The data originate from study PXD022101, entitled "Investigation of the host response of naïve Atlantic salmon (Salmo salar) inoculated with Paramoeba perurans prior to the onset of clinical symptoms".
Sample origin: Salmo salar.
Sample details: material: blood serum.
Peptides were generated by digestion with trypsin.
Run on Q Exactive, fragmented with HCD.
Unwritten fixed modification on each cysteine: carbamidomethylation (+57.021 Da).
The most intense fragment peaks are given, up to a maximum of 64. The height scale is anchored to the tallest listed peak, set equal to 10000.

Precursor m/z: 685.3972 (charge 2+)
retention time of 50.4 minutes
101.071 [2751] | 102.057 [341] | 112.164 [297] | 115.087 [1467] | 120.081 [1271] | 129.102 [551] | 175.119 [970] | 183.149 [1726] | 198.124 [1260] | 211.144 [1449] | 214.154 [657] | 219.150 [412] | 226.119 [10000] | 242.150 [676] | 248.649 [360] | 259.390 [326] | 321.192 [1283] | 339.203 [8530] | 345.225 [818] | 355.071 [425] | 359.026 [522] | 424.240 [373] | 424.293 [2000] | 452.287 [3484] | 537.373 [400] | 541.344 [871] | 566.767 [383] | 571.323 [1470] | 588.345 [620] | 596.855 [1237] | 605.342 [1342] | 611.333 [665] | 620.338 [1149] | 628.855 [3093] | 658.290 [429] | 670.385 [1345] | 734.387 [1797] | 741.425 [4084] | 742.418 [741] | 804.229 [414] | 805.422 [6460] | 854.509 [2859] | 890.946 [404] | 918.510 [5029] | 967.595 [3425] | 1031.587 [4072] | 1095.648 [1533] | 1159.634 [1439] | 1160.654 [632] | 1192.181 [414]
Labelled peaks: 101.071 [imm Q] | 175.119 [y1] | 183.149 [a2] | 198.124 [int PQ-CO] | 211.144 [b2] | 214.154 [int QL-CO] | 226.119 [int PQ] | 242.150 [int QL] | 321.192 [b3-H2O] | 339.203 [b3] | 345.225 [y3] | 424.293 [a4] | 452.287 [b4] | 541.344 [y5-CH4SO] | 571.323 [y10-H2O²⁺] | 596.855 [y11-CH4SO²⁺] | 605.342 [y5] | 620.338 [y11-NH3²⁺] | 628.855 [y11²⁺] | 670.385 [y6-CH4SO] | 734.387 [y6] | 741.425 [y7-CH4SO] | 805.422 [y7] | 854.509 [y8-CH4SO] | 918.510 [y8] | 967.595 [y9-CH4SO] | 1031.587 [y9] | 1095.648 [y10-CH4SO] | 1159.634 [y10]
Suggested sequence: IPQLIAEIM(+15.99)GLR, 0.99
Calculated mass: 1368.7799 Da | Protein's organism: Salmo salar | Residues the ladder does not order: I8-M9, G10-L11